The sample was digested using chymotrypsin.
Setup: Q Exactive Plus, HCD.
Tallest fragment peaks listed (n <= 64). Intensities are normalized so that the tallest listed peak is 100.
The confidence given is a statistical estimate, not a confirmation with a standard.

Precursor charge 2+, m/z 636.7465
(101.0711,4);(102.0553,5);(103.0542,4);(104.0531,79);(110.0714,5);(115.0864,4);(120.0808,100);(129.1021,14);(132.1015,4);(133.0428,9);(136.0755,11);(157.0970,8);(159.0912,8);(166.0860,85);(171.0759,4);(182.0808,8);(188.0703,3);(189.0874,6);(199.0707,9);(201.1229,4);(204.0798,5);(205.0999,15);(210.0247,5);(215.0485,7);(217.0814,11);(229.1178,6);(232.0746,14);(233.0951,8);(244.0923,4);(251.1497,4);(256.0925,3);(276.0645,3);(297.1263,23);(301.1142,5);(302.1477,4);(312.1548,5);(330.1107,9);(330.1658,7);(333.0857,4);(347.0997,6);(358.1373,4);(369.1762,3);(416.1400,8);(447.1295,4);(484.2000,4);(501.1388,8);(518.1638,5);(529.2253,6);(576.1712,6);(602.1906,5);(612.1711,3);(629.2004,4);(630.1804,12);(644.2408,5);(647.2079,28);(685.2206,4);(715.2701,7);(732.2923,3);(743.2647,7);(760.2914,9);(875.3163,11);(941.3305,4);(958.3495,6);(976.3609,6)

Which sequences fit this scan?
AC(cam)DGNEIDTMF
Conf.: 0.99

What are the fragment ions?
y1 at 166.0860, y2 at 297.1263, b2 at 232.0746, b3 at 347.0997, b5 at 518.1638, b6 at 647.2079, b7 at 760.2914, b8 at 875.3163, b9 at 976.3609, b5-NH3 at 501.1388, b6-H2O at 629.2004, b6-NH3 at 630.1804, b7-NH3 at 743.2647, b9-H2O at 958.3495, a2 at 204.0798, a7 at 732.2923, internal DT-CO at 189.0874, internal DT-H2O at 199.0707, internal ID-CO at 201.1229, internal TM-CO at 205.0999, internal DT at 217.0814, internal ID at 229.1178, internal TM at 233.0951, internal NE at 244.0923, internal C(cam)D at 276.0645, internal GNE at 301.1142, internal IDT-H2O at 312.1548, internal IDT at 330.1658, internal C(cam)DG at 333.0857, internal DGNE at 416.1400, internal C(cam)DGN at 447.1295, Imm-E at 102.0553, Imm-M at 104.0531, Imm-F at 120.0808, Imm-C(cam) at 133.0428